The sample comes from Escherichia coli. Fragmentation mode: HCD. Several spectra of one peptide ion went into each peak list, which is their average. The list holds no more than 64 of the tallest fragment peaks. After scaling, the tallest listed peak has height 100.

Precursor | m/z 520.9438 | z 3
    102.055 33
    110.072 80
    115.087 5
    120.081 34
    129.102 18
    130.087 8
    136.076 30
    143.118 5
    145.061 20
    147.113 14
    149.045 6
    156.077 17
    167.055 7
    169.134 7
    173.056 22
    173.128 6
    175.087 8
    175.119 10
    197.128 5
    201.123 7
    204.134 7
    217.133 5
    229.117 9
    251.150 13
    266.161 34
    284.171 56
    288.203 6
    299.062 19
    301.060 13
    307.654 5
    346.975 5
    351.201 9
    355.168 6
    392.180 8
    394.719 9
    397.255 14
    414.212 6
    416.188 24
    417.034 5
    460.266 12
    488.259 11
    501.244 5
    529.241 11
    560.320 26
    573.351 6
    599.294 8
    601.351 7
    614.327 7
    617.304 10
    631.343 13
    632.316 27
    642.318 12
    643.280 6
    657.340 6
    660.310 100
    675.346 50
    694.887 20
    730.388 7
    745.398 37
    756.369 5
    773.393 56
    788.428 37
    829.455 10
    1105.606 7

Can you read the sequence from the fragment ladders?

At charge 3+, a precursor m/z of 520.9438 gives a neutral mass of 1559.810 Da.

y ladder, starting at 19.018 for water plus a proton, read from the C-terminus:
y1 147.113: +128.095 = K
y2 284.171: +137.058 = H
y3 397.255: +113.084 = L/I
y4 560.320: +163.065 = Y
y5 675.346: +115.026 = D
y6 788.428: +113.082 = L/I
Interval from the last y ion to the full peptide (MH+): 772.39 = an open gap

Starting from a proton (1.007), the b series reads from the N-terminus:
b(n) 173.056: +172.049 = a gap (could be D + G, in either order)
b(n) 416.188: +243.132 = a gap (could be D + K, or R + S, in either order)
b(n) 660.310: +244.122 = a gap (could be F + P, or L/I + M, in either order)
b(n) 773.393: +113.083 = L/I

Sequence with mass gaps: [172.049][243.132][244.122]LLDYLHK. Leu and Ile weigh the same, so both are written L.

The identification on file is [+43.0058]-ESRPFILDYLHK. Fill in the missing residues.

The gap of 172.049 is [+43.0058]-E, calculated 172.048.
The gap of 243.132 is SR, calculated 243.133.
The gap of 244.122 is PF, calculated 244.121.
Total: 1559.810 Da calculated, 1559.810 Da from the precursor.

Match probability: 99%
Labelled peaks: 102.055 [E immonium], 110.072 [H immonium], 120.081 [F immonium], 129.102 [y1-18], 130.087 [y1-17], 136.076 [Y immonium], 145.061 [a1], 147.113 [y1], 173.056 [b1], 201.123 [internal LD-28], 229.117 [internal LD], 251.150 [internal LH], 266.161 [y2-18], 284.171 [y2], 392.180 [internal LDY], 394.719 [y6^2], 397.255 [y3], 414.212 [internal YLH], 416.188 [b3], 488.259 [internal SRPF], 529.241 [internal DYLH], 560.320 [y4], 632.316 [a5], 643.280 [b5-17], 657.340 [y5-18], 660.310 [b5], 675.346 [y5], 694.887 [y11^2], 745.398 [a6], 756.369 [b6-17], 773.393 [b6], 788.428 [y6]